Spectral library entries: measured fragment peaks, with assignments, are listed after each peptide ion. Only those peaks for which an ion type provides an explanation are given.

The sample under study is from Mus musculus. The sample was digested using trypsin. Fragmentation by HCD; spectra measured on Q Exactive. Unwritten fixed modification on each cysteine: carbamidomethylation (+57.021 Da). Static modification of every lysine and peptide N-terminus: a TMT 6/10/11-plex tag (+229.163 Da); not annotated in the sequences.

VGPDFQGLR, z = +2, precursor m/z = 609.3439
- 101.071 (8) <immonium Q>
- 112.087 (7) <immonium R-NH3>
- 120.081 (28) <immonium F>
- 143.118 (7) <GL-CO internal>
- 158.092 (21) <y1-NH3+>
- 171.113 (4) <GL internal>
- 175.119 (51) <y1+>
- 213.086 (4) <PD internal>
- 230.170 (100) <tag ion>
- 270.108 (10) <GPD internal>
- 271.176 (6) <y2-NH3+>
- 276.134 (4) <FQ internal>
- 301.243 (34) <a1+>
- 328.197 (9) <y3-NH3+>
- 329.238 (30) <b1+>
- 333.155 (5) <FQG internal>
- 345.224 (5) <y3+>
- 386.259 (18) <b2+>
- 456.256 (4) <y4-NH3+>
- 473.284 (3) <y4+>
- 545.235 (4) <PDFQG internal>
- 598.338 (69) <b4+>
- 603.323 (4) <y5-NH3+>
- 620.350 (75) <y5+>
- 717.415 (3) <a5+>
- 718.351 (5) <y6-NH3+>
- 745.407 (13) <b5+>
- 832.429 (9) <y7+>
- 845.469 (4) <a6+>
- 872.423 (7) <y8-NH3+>
- 873.463 (11) <b6+>
- 889.450 (40) <y8+>
- 930.486 (18) <b7+>
Est. probability: 99%